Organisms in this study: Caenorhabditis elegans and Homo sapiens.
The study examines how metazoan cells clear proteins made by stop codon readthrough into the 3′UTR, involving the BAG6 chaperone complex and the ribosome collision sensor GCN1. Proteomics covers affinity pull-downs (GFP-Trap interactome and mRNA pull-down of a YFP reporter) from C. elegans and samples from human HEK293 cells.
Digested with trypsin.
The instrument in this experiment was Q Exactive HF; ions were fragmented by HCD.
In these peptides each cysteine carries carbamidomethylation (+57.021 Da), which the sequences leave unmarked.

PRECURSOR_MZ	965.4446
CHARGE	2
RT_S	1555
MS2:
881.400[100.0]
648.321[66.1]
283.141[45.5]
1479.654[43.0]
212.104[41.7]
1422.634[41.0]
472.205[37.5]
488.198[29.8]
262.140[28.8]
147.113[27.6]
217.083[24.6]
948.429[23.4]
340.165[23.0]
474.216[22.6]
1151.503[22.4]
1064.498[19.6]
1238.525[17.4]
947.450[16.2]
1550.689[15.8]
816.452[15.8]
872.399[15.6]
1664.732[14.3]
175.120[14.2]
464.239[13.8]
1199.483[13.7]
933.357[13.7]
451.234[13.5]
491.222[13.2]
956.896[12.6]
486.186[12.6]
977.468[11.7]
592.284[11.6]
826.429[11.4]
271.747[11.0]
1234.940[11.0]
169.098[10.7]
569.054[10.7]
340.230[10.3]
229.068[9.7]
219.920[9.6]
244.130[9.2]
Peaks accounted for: 147.113 is y1, 464.239 is y4, 648.321 is y6, 977.468 is y10, 1064.498 is y11, 1151.503 is y12, 1238.525 is y13, 1422.634 is y15, 1479.654 is y16, 1550.689 is y17, 1664.732 is y18, 881.400 is y19 2+, 169.098 is b2, 451.234 is b5, 872.399 is y19-H2O 2+, 491.222 is b6-NH3, 212.104 is int. PN, 283.141 is int. APN, 340.165 is int. PNAG
Sequence: PAPNAGPSSSSGSNAPSSTEK [high, 99%]
Mods: none; Formula: C77H124N24O34; Calculated monoisotopic mass: 1928.8712 Da; Error: +1.8 ppm; Explained intensity: 61%; Protein match: Transcription initiation factor TFIID subunit 5 (CELE_K09E9.3, A0A5E4LZ74); Measured neutral mass: 1928.875 Da; Stretches of unproven order: P1-A2, P7-S8, G12-A15, P16-S17, S18-E20